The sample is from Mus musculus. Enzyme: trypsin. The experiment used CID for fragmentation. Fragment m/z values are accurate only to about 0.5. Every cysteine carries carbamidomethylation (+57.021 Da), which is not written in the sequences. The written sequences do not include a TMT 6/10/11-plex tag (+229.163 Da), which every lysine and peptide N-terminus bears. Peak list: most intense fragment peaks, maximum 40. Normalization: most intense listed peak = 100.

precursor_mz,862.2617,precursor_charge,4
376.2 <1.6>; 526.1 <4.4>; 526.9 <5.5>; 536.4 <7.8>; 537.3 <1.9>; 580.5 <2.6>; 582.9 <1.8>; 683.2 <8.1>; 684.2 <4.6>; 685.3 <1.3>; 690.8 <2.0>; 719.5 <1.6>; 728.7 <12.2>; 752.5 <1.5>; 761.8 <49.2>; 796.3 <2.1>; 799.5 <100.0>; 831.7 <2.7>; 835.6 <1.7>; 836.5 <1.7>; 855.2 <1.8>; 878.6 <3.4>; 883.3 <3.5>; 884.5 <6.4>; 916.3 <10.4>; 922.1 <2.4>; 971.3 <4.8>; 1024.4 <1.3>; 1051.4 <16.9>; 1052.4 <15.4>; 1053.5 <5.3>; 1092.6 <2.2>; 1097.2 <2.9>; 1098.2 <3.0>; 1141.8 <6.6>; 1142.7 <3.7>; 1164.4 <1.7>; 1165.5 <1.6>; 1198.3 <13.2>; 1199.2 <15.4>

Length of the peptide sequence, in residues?
Residue count: 24.

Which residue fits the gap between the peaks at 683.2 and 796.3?
The step is 113.1; leucine or isoleucine (L/I) has residue mass 113.1 and matches it.

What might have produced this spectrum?
STKPSLSPGKPQSSLVIPASLFCK, high, 99%

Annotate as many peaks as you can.
799.5 is b17(3+), 761.8 is b16(3+), 1051.4 is y7, 1198.3 is b17(2+), 728.7 is b15(3+), 916.3 is b21-NH3(3+) or b21-H2O(3+), 683.2 is y3, 1141.8 is b16(2+), 684.2 is y3 M+1, 526.1 is y7(2+), 883.3 is y5, 580.5 is b7(2+), 796.3 is y4